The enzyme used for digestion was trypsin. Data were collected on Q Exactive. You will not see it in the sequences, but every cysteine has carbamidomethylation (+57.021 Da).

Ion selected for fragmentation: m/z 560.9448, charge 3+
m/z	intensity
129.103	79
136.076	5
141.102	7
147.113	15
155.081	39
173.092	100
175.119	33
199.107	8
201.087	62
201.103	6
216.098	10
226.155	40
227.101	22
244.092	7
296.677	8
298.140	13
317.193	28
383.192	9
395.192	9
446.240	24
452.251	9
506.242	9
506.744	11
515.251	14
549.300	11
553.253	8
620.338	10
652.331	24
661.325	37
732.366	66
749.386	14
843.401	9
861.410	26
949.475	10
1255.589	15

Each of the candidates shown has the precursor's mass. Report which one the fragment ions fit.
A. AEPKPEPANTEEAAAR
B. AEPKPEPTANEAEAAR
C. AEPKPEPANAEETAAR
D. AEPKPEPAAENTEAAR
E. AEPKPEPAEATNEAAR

The answer is E, AEPKPEPAEATNEAAR.

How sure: 99%
Ions assigned: a2 (173.09); y7 (732.37); b2 (201.09); internal-PK (226.16); y6 (661.33); y1 (175.12); y3 (317.19); y8 (861.41); b6 (652.33); y4 (446.24); internal-EP (227.10); y12 (1255.59); y10^2+ (515.25); b7 (749.39); b3 (298.14); y10-NH3^2+ (506.74); internal-PKPEP (549.30); internal-PKPEPA (620.34); b9 (949.48); internal-TN (216.10); y8-H2O (843.40); internal-EPKP (452.25); internal-PEPA (395.19); y10-H2O^2+ (506.24); internal-EP-CO (199.11); internal-NE (244.09)